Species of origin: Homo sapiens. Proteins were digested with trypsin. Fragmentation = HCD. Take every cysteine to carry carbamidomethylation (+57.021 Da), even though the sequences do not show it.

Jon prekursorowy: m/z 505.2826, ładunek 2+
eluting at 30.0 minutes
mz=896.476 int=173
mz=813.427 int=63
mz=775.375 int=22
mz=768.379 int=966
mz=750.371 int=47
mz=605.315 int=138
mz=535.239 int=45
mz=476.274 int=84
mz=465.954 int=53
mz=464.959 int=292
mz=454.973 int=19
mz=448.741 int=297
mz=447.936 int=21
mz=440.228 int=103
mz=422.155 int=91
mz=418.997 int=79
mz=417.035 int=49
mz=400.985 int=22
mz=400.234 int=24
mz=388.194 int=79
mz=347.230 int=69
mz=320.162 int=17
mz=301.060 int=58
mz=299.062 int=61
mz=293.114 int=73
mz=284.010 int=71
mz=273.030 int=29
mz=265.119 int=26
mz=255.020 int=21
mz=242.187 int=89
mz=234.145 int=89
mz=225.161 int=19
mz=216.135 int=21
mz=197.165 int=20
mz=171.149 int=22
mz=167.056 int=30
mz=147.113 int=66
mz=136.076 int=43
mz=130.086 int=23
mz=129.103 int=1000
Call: IKYEELSK (prob. 99%)
Formula: C46H76N10O15; Theoretical neutral mass: 1008.5492 Da; Mass error: +1.5 ppm; Matched intensity: 77%; Cleavages seen: 7 of 7; From protein: Coiled-coil domain-containing protein 102A (CCDC102A, Q96A19); Neutral mass: 1008.551 Da; Residues the ladder does not order: none
Interpreted peaks:
mz=896.476 int=173 (y7)
mz=813.427 int=63 (?)
mz=775.375 int=22 (?)
mz=768.379 int=966 (y6)
mz=750.371 int=47 (y6-H2O)
mz=605.315 int=138 (y5)
mz=535.239 int=45 (internal-YEEL)
mz=476.274 int=84 (y4)
mz=465.954 int=53 (?)
mz=464.959 int=292 (?)
mz=454.973 int=19 (?)
mz=448.741 int=297 (y7²⁺)
mz=447.936 int=21 (?)
mz=440.228 int=103 (y7-NH3²⁺)
mz=422.155 int=91 (internal-YEE)
mz=418.997 int=79 (?)
mz=417.035 int=49 (?)
mz=400.985 int=22 (?)
mz=400.234 int=24 (?)
mz=388.194 int=79 (?)
mz=347.230 int=69 (y3)
mz=320.162 int=17 (?)
mz=301.060 int=58 (?)
mz=299.062 int=61 (?)
mz=293.114 int=73 (internal-YE)
mz=284.010 int=71 (?)
mz=273.030 int=29 (?)
mz=265.119 int=26 (internal-YE-CO)
mz=255.020 int=21 (?)
mz=242.187 int=89 (b2)
mz=234.145 int=89 (y2)
mz=225.161 int=19 (b2-NH3)
mz=216.135 int=21 (y2-H2O)
mz=197.165 int=20 (?)
mz=171.149 int=22 (?)
mz=167.056 int=30 (?)
mz=147.113 int=66 (y1)
mz=136.076 int=43 (imm. Y)
mz=130.086 int=23 (y1-NH3)
mz=129.103 int=1000 (y1-H2O)